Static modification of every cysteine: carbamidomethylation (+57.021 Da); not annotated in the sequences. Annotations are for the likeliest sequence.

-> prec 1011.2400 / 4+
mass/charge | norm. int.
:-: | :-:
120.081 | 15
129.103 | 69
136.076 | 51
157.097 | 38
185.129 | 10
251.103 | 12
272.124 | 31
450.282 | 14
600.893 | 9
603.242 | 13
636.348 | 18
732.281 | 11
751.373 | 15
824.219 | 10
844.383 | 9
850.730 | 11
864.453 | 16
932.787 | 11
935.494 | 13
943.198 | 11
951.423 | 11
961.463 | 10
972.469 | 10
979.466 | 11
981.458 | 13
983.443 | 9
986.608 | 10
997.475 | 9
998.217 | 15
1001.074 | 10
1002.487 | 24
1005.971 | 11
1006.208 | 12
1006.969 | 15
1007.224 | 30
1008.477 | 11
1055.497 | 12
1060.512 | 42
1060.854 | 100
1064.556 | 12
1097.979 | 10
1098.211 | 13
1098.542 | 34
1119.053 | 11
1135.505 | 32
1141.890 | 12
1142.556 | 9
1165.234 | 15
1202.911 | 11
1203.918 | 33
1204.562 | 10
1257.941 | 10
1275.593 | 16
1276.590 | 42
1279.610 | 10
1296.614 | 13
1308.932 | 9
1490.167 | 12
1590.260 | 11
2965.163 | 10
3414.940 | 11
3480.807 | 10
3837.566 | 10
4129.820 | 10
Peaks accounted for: 450.282 = y3 +FRK, 636.348 = y5 +AD, 751.373 = y6 +D, 864.453 = y7 +L, 935.494 = y8 +A, 951.423 = y16²⁺, 1275.593 = y22²⁺, 850.730 = y22³⁺, 1590.260 = y27²⁺, 1060.512 = y27³⁺, 1098.211 = y28³⁺ +I, 1202.911 = y31³⁺ +NAE, 157.097 = b2 +GV, 272.124 = b3 +D, 1097.979 = y18-NH3²⁺, 603.242 = b6-NH3, 732.281 = b7-NH3, 844.383 = b8-H2O, 1119.053 = b20-H2O²⁺, 129.103 = a2, 120.081 = immonium F, 136.076 = immonium Y, 1060.854 = y27³⁺ isotope, 1098.542 = y28³⁺ isotope
Assignment: GVDYNAEIPFEKKPALGFYDTSEENYQALDADFRK at M+1, probable, 90%
PTMs: none; Share of listed intensity explained: 52%; Bond coverage: 12 of 34; Protein match: Cell division cycle 5-like protein (CDC5L, Q99459); Protein positions: 207-241; Precursor neutral mass: 4040.931 Da (M+1 peak); Stretches of unproven order: G1-V2, N5-E7, P9-K13, P14-Y19, D20-Q27, A31-D32, F33-K35

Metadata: Sample origin: Homo sapiens. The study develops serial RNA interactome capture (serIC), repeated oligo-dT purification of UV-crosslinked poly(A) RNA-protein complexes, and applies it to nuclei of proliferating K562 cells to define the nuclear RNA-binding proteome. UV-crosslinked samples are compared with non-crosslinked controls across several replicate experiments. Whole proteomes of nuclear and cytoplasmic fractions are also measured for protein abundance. Proteins were proteolysed with trypsin. Fragmentation = HCD.